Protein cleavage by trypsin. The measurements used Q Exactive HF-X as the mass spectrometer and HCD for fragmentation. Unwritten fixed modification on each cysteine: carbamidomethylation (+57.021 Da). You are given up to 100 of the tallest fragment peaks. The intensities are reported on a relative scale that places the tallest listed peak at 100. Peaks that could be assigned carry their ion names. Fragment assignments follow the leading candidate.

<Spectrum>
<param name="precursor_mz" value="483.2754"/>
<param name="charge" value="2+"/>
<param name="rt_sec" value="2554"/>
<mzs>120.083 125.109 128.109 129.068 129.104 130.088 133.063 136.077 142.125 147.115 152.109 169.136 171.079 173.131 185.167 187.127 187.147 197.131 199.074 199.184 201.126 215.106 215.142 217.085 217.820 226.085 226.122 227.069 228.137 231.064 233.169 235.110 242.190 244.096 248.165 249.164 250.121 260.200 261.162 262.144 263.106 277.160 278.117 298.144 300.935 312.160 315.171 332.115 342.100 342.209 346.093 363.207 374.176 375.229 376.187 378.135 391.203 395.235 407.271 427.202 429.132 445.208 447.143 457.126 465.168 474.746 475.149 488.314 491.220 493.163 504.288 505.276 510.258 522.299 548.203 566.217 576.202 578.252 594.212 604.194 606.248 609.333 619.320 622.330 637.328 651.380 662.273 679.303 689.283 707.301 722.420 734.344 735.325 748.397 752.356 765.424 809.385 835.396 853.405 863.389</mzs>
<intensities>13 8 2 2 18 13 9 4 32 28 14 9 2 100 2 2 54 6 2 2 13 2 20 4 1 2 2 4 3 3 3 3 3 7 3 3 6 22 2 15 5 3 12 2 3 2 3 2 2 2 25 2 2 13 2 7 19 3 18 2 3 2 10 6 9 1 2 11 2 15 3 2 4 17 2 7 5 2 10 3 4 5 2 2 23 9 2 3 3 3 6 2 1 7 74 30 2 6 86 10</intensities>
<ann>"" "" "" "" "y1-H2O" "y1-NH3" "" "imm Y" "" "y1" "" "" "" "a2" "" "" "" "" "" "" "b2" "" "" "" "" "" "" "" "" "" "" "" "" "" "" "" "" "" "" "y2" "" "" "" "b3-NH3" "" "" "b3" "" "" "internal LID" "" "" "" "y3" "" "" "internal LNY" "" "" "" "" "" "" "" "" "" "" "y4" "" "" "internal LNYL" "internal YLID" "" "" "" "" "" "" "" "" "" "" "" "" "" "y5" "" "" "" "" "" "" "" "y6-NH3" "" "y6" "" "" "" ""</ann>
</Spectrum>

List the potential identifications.
1. SLNYLIDK: 99%
Probably co-isolated: LTDDDFLK/2 at m/z 483.75, with b2 (215.14) | y2 (260.20) | y3 (407.27) | y4 (522.30) | y5 (637.33) | b6 (707.30) | y6 (752.36) | y7 (853.41)